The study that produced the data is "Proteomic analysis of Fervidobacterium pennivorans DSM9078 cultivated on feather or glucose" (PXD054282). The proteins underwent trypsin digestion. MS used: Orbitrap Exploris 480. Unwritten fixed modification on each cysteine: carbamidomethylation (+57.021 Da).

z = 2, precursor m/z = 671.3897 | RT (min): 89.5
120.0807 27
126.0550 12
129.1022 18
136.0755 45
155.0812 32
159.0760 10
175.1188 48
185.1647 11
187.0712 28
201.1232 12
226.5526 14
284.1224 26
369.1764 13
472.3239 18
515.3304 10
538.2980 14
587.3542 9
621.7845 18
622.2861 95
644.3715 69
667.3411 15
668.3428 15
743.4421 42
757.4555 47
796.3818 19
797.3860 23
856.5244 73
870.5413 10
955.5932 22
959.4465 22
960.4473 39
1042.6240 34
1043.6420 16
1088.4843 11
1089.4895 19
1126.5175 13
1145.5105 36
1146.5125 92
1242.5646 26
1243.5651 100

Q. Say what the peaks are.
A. 175.12 is y1, 515.33 is y4, 644.37 is y5, 743.44 is y6, 856.52 is y7, 955.59 is y8, 1042.62 is y9, 187.07 is b2, 369.18 is b4-H2O, 159.08 is a2

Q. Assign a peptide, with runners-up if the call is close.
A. GELSVIVEQVIR - 99%

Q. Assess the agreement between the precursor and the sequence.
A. The error is -1.1 ppm, given a calculated m/z of 671.3905.

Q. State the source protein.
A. Exopolyphosphatase-like enzyme (Ferpe_0786, H9UBL0), residues 304 to 315.

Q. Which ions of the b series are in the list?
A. b2.